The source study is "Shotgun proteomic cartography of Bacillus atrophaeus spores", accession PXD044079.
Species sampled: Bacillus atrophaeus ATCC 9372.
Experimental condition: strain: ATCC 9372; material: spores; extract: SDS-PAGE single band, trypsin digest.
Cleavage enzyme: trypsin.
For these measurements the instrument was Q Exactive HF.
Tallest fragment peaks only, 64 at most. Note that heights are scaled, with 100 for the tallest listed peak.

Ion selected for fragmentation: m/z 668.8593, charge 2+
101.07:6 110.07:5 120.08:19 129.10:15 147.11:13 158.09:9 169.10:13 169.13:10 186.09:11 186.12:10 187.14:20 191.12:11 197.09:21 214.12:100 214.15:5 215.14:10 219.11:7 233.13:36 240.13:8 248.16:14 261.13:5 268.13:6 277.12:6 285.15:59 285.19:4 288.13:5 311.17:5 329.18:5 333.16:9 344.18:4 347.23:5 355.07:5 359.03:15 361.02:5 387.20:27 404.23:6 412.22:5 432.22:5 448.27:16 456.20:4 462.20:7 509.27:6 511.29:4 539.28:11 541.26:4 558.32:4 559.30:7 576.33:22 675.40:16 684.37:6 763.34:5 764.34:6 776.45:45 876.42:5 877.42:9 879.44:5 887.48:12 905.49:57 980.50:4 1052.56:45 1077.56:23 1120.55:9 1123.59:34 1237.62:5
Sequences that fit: {"VNAFETVQTVTK": "confident"}
Modifications: none | Formula: C59H97N15O20 | Monoisotopic mass: 1335.7034 Da | Intensity explained: 68% | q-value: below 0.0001 | Protein's organism: Bacillus atrophaeus | Stretches of unproven order: V1-N2
Identified fragments:
101.07	imm. Q
120.08	imm. F
129.10	y_1-H2O
147.11	y_1
158.09	int. NA-CO
186.09	int. NA
186.12	a_2
191.12	int. AF-CO
197.09	b_2-NH3
214.12	b_2
219.11	int. AF
248.16	y_2
268.13	b_3-NH3
277.12	int. FE
285.15	b_3
311.17	int. TVQ-H2O
329.18	int. TVQ
333.16	int. NAF
347.23	y_3
404.23	a_4
432.22	b_4
448.27	y_4
462.20	int. NAFE
558.32	y_5-H2O
559.30	y_5-NH3
576.33	y_5
675.40	y_6
776.45	y_7
887.48	y_8-H2O
905.49	y_8
1052.56	y_9
1123.59	y_10